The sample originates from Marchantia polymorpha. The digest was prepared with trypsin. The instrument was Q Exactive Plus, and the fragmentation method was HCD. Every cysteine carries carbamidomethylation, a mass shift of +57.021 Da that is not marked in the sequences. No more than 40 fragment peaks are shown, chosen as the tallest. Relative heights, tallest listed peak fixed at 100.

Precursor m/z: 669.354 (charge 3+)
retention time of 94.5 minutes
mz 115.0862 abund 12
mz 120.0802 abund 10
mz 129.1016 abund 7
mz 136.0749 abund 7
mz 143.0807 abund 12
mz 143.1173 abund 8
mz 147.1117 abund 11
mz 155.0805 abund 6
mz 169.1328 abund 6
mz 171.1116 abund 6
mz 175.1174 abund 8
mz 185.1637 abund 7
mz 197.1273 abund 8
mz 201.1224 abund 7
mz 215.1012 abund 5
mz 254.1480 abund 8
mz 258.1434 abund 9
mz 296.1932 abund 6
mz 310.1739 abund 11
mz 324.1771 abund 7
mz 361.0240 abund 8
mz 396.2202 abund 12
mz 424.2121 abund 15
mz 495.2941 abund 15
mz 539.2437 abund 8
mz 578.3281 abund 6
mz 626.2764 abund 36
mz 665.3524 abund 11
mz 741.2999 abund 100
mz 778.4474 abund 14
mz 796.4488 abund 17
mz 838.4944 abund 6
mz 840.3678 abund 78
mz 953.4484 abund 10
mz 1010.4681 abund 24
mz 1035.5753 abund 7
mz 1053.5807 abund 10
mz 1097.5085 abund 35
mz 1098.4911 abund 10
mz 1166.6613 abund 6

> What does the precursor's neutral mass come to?
2005.040 Da, from (m/z − 1.00728) × 3.

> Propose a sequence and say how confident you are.
#1 AAGPVVTSLLSGLVDSDNYK | very strong, 99%

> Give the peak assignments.
147.1117: y1, 310.1739: y2, 424.2121: y3, 539.2437: y4, 626.2764: y5, 741.2999: y6, 840.3678: y7, 953.4484: y8, 1010.4681: y9, 1097.5085: y10, 143.0807: b2, 396.2202: b5, 495.2941: b6, 796.4488: b9, 1053.5807: b12, 1166.6613: b13, 129.1016: y1-H2O, 578.3281: b7-H2O, 665.3524: b8-H2O, 778.4474: b9-H2O, 1035.5753: b12-H2O, 115.0862: a2, 143.1173: int GL-CO, 155.0805: int GP, 169.1328: int PV-CO, 171.1116: int GL, 197.1273: int PV, 201.1224: int VT, 215.1012: int VD, 254.1480: int GPV, 258.1434: int LSG, 296.1932: int PVV, 136.0749: imm Y

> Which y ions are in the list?
y1, y2, y3, y4, y5, y6, y7, y8, y9 and y10.

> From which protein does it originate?
DUF1995 domain-containing protein (AXG93_2278s1230, A0A176WGM7), residues 208 to 227; the same sequence is also encoded elsewhere (other genes: 1).